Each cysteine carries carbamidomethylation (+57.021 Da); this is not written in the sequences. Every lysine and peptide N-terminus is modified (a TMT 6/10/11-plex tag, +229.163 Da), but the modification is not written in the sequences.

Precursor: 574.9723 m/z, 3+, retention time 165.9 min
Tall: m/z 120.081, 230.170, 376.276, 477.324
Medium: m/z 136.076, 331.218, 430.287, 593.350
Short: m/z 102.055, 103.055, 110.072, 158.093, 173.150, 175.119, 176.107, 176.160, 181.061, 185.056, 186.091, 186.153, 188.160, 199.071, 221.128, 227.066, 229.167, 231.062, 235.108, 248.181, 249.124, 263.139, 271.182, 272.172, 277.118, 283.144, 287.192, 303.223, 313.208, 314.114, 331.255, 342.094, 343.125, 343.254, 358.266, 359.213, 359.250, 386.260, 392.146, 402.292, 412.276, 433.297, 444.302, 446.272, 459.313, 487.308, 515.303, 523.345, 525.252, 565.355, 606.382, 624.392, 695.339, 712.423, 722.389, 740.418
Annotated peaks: 376.276 -> y1; 477.324 -> y2; 624.392 -> y3; 331.218 -> b1; 430.287 -> b2; 593.350 -> b3; 740.418 -> b4; 358.266 -> y1-H2O; 359.250 -> y1-NH3; 459.313 -> y2-H2O; 606.382 -> y3-H2O; 722.389 -> y4-NH3; 412.276 -> b2-H2O; 303.223 -> a1; 402.292 -> a2; 565.355 -> a3; 712.423 -> a4; 221.128 -> int. FT-CO; 231.062 -> int. DD; 249.124 -> int. FT; 263.139 -> int. VY; 277.118 -> int. FE; 392.146 -> int. FED; 102.055 -> imm(E); 120.081 -> imm(F); 136.076 -> imm(Y); 230.170 -> whole tag
Peptide matches:
  TVYFEDDFTK 0.99
Modified residues: only the fixed ones
Monoisotopic mass: 1721.8918 Da
Precursor mass error: +1.9 ppm
Bonds covered: 7 of 9
Peptide ends: one end was not made by the enzyme
Order not shown by the fragments: E5-D7

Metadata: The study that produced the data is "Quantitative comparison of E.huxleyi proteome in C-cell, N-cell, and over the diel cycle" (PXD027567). The analysed material came from Emiliania huxleyi. The proteins had been digested by trypsin. MS instrument: Q Exactive HF | fragmentation: HCD.